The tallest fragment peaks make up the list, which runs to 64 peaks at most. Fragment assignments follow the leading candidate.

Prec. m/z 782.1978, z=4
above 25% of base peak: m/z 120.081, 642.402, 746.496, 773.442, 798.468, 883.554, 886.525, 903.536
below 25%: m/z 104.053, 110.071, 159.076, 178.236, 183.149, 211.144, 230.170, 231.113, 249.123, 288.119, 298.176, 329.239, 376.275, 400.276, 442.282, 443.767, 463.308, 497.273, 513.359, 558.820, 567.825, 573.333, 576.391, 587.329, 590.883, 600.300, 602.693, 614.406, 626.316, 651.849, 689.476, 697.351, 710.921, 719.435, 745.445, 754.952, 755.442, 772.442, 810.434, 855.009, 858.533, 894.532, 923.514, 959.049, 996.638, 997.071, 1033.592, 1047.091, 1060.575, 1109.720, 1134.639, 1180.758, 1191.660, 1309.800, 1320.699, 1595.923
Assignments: 376.275 is y1 +K(+229.16) | 463.308 is y2 +S | 576.391 is y3 +L | 689.476 is y4 +L | 746.496 is y5 +G | 883.554 is y6 +H | 442.282 is y6 2+ | 996.638 is y7 +L | 1109.720 is y8 +L | 1180.758 is y9 +A | 590.883 is y9 2+ | 1309.800 is y10 +E | 719.435 is y11 2+ +Q | 754.952 is y12 2+ +A | 1595.923 is y13 +S | 798.468 is y13 2+ | 855.009 is y14 2+ +I | 903.536 is y15 2+ +P | 602.693 is y15 3+ | 1047.091 is y18 2+ +TGE | 329.239 is b1 +(+229.16)-V | 400.276 is b2 +A | 513.359 is b3 +L | 642.402 is b4 +E | 773.442 is b5 +M | 886.525 is b6 +L | 1033.592 is b7 +F | 1134.639 is b8 +T | 1191.660 is b9 +G | 1320.699 is b10 +E | 710.921 is y11-NH3 2+ | 894.532 is y15-H2O 2+ | 959.049 is y16-H2O 2+ | 614.406 is a4 | 745.445 is a5 | 858.533 is a6 | 159.076 is internal-TG | 183.149 is internal-PI-CO | 211.144 is internal-PI | 231.113 is internal-FT-H2O | 249.123 is internal-FT | 288.119 is internal-TGE | 298.176 is internal-PIS | 497.273 is internal-PISAQ | 626.316 is internal-PISAQE | 104.053 is Imm-M | 110.071 is Imm-H | 120.081 is Imm-F | 230.170 is intact tag
Peptide: (+229.16)-VALEMLFTGEPISAQEALLHGLLSK(+229.16)
Assignment confidence: almost certain, 99%
Calculated monoisotopic mass: 3124.7612 Da
Precursor mass error: +0.3 ppm
Explained intensity: 91%
Bond coverage: 24 of 24
Protein: Enoyl-CoA hydratase domain-containing protein 3, mitochondrial (ECHDC3, A0ABI7XWY7)
Location: 189-213
Species: Felis catus
Measured neutral mass: 3124.762 Da

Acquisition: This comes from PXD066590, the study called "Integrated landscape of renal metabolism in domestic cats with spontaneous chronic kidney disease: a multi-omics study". Sample species: Felis catus. Experimental condition: material: kidney medulla. The sample was digested using trypsin. Run on Orbitrap Fusion Lumos.